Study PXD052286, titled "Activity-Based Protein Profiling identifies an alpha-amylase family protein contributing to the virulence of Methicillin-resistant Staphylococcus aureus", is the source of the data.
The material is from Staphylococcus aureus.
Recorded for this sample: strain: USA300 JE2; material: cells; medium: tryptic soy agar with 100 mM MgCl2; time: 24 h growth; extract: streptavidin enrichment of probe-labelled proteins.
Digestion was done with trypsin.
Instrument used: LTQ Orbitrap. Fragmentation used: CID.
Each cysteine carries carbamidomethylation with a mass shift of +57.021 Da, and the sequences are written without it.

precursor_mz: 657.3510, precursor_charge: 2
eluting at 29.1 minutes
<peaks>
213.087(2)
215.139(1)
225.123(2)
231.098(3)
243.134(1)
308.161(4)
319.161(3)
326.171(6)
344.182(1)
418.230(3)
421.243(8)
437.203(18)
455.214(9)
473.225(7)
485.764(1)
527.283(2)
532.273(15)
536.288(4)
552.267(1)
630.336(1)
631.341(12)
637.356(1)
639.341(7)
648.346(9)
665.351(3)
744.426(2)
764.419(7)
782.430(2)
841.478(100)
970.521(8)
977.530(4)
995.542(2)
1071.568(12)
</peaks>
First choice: ELTEPIVNVGDK (99%)
Modifications: none
Elemental formula: C57H96N14O21
Calculated monoisotopic mass: 1312.6874 Da
Precursor mass error: +0.0 ppm
Bonds covered: 8 of 11
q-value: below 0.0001
From protein: Similar to acetyl-CoA carboxylase (Biotin carboxyl carrier subunit) (SAV1607, A0A0H3JRW2)
Position in protein: 90-101
What each peak is: y3 (319.161), y4 (418.230), y5 (532.273), y6 (631.341), y7 (744.426), y8 (841.478), y8^2 (421.243), y9 (970.521), y9^2 (485.764), y10 (1071.568), y10^2 (536.288), b2 (243.134), b3 (344.182), b4 (473.225), b7 (782.430), b9 (995.542), y10-H2O^2 (527.283), b2-H2O (225.123), b3-H2O (326.171), b4-H2O (455.214), b5-H2O (552.267), b6-H2O (665.351), b7-H2O (764.419), b9-H2O (977.530), a2 (215.139), prec-H2O^2 (648.346), internal-TE-H2O (213.087), internal-TE (231.098)